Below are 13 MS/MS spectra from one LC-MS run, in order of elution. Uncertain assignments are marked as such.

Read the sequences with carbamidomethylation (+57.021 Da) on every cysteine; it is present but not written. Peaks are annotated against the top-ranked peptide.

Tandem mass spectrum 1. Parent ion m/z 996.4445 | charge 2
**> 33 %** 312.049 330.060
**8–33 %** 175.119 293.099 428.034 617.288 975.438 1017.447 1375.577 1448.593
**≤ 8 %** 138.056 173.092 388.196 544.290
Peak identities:
  175.119 y1 +R
  617.288 y5
  975.438 y8 +QTE
  1448.593 y12
  544.290 b4
  1017.447 b8
ID: (pyro)-QLYRPTCDQTEPESER (confidence 90%)
Chemical formula: C82H126N24O32S; Matched intensity: 38%

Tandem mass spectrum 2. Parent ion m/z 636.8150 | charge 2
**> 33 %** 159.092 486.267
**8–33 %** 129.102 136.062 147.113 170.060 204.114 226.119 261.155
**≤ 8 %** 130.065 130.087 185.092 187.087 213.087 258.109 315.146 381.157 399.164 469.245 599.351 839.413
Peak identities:
  147.113 y1 +K
  261.155 y2 +N
  486.267 y4 +PQ
  599.351 y5 +L
  129.102 y1-H2O
  130.087 y1-NH3
  469.245 y4-NH3
  839.413 y7-NH3
  213.087 b2-H2O
  399.164 b3-H2O
  226.119 int PQ
  258.109 int QE
  315.146 int WQ
  159.092 immonium W
ID: ETWQELPQNK (confidence 90%)
Chemical formula: C56H85N15O19; Matched intensity: 79%

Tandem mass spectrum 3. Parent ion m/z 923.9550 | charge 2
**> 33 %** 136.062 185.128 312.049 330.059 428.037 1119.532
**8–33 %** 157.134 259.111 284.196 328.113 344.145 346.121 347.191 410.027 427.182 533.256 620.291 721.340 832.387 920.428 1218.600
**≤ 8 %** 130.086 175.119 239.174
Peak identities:
  347.191 y3 +AEK
  533.256 y5 +GE
  620.291 y6 +S
  721.340 y7 +T
  920.428 y9 +AQ
  1119.532 y11 +AQ
  1218.600 y12 +V
  185.128 b2 +AL
  284.196 b3 +V
  130.086 y1-NH3
  157.134 a2
  344.145 int VDE
ID: ALVDETVAQAQTSGEAEK (confidence 99%)
Chemical formula: C76H127N21O32; Matched intensity: 45%

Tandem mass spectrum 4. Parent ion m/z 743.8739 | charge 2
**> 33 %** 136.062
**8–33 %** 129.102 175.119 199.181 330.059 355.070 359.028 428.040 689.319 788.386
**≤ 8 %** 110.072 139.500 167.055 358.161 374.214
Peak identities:
  175.119 y1 +R
  374.214 y3 +AQ
  689.319 y6 +GEE
  788.386 y7 +V
  199.181 a2
  358.161 int LED
ID: ILEDEVVGEEAQR (confidence 90%)
Chemical formula: C62H103N17O25; Matched intensity: 33%

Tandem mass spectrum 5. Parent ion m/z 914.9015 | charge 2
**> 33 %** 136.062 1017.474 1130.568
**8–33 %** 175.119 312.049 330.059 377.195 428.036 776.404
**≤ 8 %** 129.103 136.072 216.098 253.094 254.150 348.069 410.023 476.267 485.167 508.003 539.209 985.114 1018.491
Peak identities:
  175.119 y1 +R
  377.195 y3 +MA
  476.267 y4 +V
  776.404 y7 +QTA
  216.098 b2 +NT
  1017.474 y10-H3PO4
  1130.568 y11-H3PO4
  485.167 b5-NH3
ID: NTDNGVIGS(ph)DQTAVMAR (confidence 85%)
Chemical formula: C69H118N23O31PS; Matched intensity: 42%

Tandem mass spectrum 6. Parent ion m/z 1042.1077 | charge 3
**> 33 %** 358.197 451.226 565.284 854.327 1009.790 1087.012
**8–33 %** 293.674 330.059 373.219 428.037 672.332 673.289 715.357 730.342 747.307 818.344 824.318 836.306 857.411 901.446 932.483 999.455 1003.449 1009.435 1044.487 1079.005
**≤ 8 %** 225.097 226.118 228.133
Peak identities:
  373.219 y3 +PTR
  293.674 y5^2 +GR
  358.197 y6^2 +E
  901.446 y8 +AD
  451.226 y8^2
  565.284 y10^2 +LD
  672.332 y12^2 +VD
  1087.012 y19^2
  999.455 y9-NH3
  854.327 b8-H3PO4
  226.118 int PQ
  228.133 int IN
ID: (pyro)-QS(ph)SERDADPQINFDDVDLDADEGRPTR (confidence 45%); else (pyro)-QSS(ph)ERDADPQINFDDVDLDADEGRPTR (confidence 45%)
The fragments leave the site open.

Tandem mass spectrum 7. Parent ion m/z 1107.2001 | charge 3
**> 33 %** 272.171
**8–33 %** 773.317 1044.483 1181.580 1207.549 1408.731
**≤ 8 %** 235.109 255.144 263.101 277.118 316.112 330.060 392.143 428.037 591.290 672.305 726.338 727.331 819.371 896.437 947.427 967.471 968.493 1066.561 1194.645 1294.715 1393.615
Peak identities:
  272.171 y2 +PR
  672.305 y6
  819.371 y7 +F
  947.427 y8 +Q
  1044.483 y9 +P
  1207.549 y10 +Y
  1393.615 y12 +GE
  1194.645 b11
  1408.731 b13 +VD
  255.144 y2-NH3
  235.109 int DF-CO
  263.101 int DF
  277.118 int FE
  316.112 int EGE
  392.143 int DFE
  726.338 int PIRDED
ID: VKPIRDEDGLAVDFEIEGEYPQFGNNDPR (confidence 90%)
Chemical formula: C146H219N39O50; Matched intensity: 79%

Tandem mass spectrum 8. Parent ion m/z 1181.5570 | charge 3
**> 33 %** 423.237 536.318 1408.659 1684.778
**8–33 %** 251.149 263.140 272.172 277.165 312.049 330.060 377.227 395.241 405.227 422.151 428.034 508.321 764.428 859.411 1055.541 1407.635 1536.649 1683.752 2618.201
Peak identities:
  859.411 y6
  1407.635 y11
  1683.752 y13 +FE
  423.237 b4
  536.318 b5 +I
  764.428 b7 +LD
  1055.541 b9 +YQ
  405.227 b4-H2O
  395.241 a4
  508.321 a5
  251.149 int HI
ID: IATHILDYQDEGKVEFFEGNFTEYEEYKK (confidence 90%)
Chemical formula: C163H232N36O53; Matched intensity: 58%

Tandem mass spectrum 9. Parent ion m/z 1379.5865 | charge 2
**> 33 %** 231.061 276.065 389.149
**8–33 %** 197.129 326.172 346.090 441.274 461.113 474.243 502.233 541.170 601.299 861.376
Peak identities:
  276.065 b2 +CD
  389.149 b3 +L
  502.233 b4 +L
  601.299 b5 +V
  231.061 y2-H2O
  346.090 y3-H2O
  461.113 y4-H2O
  197.129 int PV
  326.172 int PVE
  441.274 int DLLV
ID: CDLLVLKPEAYQT(ph)PVELDDDDDD (confidence 45%); else CDLLVLKPEAY(ph)QTPVELDDDDDD (confidence 15%)
The fragments leave the site open.

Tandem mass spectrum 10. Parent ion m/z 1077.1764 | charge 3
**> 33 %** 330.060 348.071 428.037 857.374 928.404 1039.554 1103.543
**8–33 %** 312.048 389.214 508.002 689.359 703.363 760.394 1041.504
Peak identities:
  389.214 y4
  689.359 y7 +ATQ
  760.394 y8 +A
  1103.543 y11 +PM(ox)V
  857.374 b8
  928.404 b9 +A
  1041.504 b10 +I
  1039.554 y11-CH4SO
ID: HADAGYEIAIECAAEQGLNLPM(ox)VAATQGNAK (confidence 60%)

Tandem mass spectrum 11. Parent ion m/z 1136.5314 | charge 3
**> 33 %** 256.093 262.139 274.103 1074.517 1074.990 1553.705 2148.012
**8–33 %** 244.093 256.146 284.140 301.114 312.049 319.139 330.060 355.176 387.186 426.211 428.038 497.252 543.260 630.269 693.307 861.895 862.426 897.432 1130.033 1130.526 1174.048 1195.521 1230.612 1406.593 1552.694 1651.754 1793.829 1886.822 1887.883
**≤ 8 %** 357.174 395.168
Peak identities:
  262.139 y2 +DK
  693.307 y7
  1195.521 y12
  1552.694 y16
  1651.754 y17 +V
  861.895 y18^2 +A
  1793.829 y19 +A
  897.432 y19^2
  2148.012 y22 +PWA
  1074.517 y22^2
  1174.048 y24^2 +AQ
  1230.612 y25^2 +I
  274.103 b3 +DSA
  387.186 b4 +I
  630.269 b6 +NE
  395.168 y8-H2O^2
  1130.033 y23-NH3^2
  256.093 b3-H2O
  1130.526 precursor-H2O^3
  244.093 int NE
  256.146 int PW-CO
  284.140 int PW
  301.114 int NEG
  319.139 int GFN
  355.176 int PWA
  357.174 int INE
  426.211 int PWAA
  497.252 int PWAAA
  1553.705 y16 13C
ID: DSAINEGFNIAQPWAAAVGSGRPFSGNTGSADDK (confidence 90%)
Chemical formula: C146H219N43O52; Matched intensity: 83%

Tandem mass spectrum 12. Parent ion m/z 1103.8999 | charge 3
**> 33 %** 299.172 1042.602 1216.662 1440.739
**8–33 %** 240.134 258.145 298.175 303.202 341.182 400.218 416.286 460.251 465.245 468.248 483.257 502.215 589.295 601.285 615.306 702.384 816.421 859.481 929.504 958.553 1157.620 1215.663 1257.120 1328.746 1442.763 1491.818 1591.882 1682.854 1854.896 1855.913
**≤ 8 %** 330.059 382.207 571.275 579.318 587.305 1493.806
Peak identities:
  460.251 y4
  589.295 y5 +E
  702.384 y6 +L
  816.421 y7 +N
  929.504 y8 +L
  1042.602 y9 +L
  1157.620 y10 +D
  579.318 y10^2
  1440.739 y13 +PAD
  1682.854 y15 +NK
  1854.896 y17 +GD
  299.172 b3 +NAL
  400.218 b4 +T
  571.275 y5-H2O
  382.207 b4-H2O
  483.257 b5-H2O
  240.134 int SLG-H2O
  258.145 int SLG
  1855.913 y17 13C
ID: NALTTLALAQEESLGDNKPADDLLNLEGLDR (confidence 90%)
Chemical formula: C140H233N39O53; Matched intensity: 58%
Probably co-isolated: LDESGIVYIGAEVTGGDILVGK (2+), giving y3 303.202, y4 416.286, b5 502.215, y10 958.553, y13 1215.663, y14 1328.746

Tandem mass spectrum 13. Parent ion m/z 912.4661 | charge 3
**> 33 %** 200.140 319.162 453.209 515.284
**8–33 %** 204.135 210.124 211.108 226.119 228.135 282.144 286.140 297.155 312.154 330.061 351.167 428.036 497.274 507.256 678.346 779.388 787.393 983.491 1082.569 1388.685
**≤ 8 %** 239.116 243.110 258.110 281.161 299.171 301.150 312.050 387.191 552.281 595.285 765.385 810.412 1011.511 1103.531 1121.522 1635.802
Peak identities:
  204.135 y2 +GK
  319.162 y3 +D
  515.284 y5 +PV
  678.346 y6 +Y
  779.388 y7 +T
  1635.802 y14
  228.135 b2 +QV
  299.171 b3 +A
  301.150 y3-H2O
  497.274 y5-H2O
  210.124 b2-H2O
  211.108 b2-NH3
  281.161 b3-H2O
  282.144 b3-NH3
  453.209 b5-NH3
  552.281 b6-NH3
  765.385 b8-H2O
  983.491 b10-H2O
  1082.569 b11-H2O
  200.140 a2
  239.116 int HT
  243.110 int ANG
  258.110 int EQ
  286.140 int VDA
  312.154 int PVD
ID: QVANGVVDAFVHTVEQYVTYPVDGK (confidence 90%)
Chemical formula: C124H187N31O39; Matched intensity: 76%

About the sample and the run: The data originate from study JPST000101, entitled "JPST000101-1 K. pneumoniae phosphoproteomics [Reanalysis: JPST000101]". In terms of species, the sample is from Klebsiella pneumoniae. Conditions of this sample: extract: phosphopeptide enrichment. Protease: trypsin. Note that the instrument was TripleTOF 5600.